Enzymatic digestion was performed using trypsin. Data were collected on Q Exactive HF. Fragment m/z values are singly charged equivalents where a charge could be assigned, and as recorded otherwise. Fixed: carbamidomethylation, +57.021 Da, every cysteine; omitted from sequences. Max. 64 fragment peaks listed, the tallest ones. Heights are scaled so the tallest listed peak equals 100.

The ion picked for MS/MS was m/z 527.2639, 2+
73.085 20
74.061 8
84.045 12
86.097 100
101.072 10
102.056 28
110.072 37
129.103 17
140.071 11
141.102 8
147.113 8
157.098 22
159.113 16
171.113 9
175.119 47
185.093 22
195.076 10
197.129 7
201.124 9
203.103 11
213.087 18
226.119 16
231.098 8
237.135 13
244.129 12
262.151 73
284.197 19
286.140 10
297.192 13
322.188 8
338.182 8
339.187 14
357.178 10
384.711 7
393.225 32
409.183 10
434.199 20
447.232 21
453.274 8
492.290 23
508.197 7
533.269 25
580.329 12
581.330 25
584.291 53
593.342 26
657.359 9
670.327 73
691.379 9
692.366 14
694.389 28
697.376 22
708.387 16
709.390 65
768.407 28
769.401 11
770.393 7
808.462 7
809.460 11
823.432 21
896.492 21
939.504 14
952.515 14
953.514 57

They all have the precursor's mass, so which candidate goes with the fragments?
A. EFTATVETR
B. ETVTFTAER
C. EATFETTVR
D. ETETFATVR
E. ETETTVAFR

It is E, ETETTVAFR.

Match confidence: 0.99
Assignments: y1 at 175.119, y2 at 322.188, y3 at 393.225, y4 at 492.290, y5 at 593.342, y6 at 694.389, y7 at 823.432, b2 at 231.098, y6-17^2 at 339.187, b2-18 at 213.087, a1 at 102.056, a2 at 203.103, imm(T) at 74.061, imm(E-18) at 84.045